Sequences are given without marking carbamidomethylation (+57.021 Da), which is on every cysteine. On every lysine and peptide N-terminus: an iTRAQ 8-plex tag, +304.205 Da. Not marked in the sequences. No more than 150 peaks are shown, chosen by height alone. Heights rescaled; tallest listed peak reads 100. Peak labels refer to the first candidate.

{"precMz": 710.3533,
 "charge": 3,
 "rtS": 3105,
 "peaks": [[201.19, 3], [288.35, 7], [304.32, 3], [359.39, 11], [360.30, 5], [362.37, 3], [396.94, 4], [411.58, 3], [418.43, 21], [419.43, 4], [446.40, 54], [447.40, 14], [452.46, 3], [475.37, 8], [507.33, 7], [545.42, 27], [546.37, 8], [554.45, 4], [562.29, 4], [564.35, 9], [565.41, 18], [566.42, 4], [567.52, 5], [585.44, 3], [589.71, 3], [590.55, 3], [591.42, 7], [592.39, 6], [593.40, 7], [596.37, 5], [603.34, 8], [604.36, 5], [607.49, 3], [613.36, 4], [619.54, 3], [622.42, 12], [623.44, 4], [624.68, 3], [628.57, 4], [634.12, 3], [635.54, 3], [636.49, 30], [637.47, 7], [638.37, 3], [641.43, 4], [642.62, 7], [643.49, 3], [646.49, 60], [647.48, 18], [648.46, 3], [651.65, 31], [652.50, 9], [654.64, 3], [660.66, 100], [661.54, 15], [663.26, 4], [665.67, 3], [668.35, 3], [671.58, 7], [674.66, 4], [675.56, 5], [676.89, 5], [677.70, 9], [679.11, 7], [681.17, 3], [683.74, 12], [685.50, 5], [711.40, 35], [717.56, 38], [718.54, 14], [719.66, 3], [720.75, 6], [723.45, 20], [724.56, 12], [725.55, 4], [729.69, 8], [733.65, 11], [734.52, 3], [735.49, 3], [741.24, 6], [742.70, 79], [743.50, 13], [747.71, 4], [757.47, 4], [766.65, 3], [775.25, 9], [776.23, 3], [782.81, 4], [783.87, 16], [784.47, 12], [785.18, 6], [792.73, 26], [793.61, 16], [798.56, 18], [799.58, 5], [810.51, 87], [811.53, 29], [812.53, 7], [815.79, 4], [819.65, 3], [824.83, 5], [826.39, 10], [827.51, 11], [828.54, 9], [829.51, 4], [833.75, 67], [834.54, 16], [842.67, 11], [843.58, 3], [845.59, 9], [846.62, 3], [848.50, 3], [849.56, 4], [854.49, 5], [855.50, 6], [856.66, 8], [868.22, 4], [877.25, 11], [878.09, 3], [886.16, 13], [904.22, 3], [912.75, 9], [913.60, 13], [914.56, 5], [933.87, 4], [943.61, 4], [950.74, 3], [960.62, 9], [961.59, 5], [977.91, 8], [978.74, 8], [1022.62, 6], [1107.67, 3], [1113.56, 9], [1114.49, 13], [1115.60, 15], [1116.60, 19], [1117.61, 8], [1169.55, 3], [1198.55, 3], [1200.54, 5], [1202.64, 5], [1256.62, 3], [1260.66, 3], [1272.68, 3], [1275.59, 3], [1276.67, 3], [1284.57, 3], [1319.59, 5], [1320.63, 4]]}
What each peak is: y2 288.35 | y3 359.39 | y4 446.40 | y5 545.42 | y6 646.49 | y7 717.56 | y8 845.59 | y9 960.62 | y10 1107.67 | y12^2+ 660.66 | y16^2+ 856.66 | b1 418.43 | b2 565.41 | b3 636.49 | b4 723.45 | b5 810.51 | b7 1022.62 | b8 1169.55 | b9 1284.57 | b11^2+ 742.70 | b13^2+ 842.67 | b14^2+ 886.16 | y12-H2O^2+ 651.65 | b11-H2O^2+ 733.65 | b13-H2O^2+ 833.75 | b15-H2O^2+ 912.75 | b1 M+1 419.43 | y4 M+1 447.40 | y5 M+1 546.37 | b2 M+1 566.42 | b3 M+1 637.47 | y6 M+1 647.48 | y7 M+1 718.54 | b4 M+1 724.56 | b5 M+1 811.53 | y8 M+1 846.62 | y9 M+1 961.59
Best match: IM[Oxidation]ASSPDM[Oxidation]DQATVSALR - 0.99
Modifications: oxidation on M2 and oxidation on M8
Formula: C80[13C]7H149N24[15N]O32S2
Precursor error: -3.1 ppm
Matched intensity: 54%
Source protein: Pyrroline-5-carboxylate reductase (Pycr1, A0ABK0LMJ1)
Location: 104-120
Neutral mass: 2128.038 Da

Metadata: Material from Rattus rattus was analysed. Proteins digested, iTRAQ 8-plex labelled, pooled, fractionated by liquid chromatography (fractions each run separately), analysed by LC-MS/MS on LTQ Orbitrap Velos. Experimental condition: material: INS-1E insulinoma cells; strain: INS-1E. The protease used was trypsin. The spectra come from LTQ Orbitrap Velos, and fragmentation was by CID. Fragment tolerance: 0.5 m/z.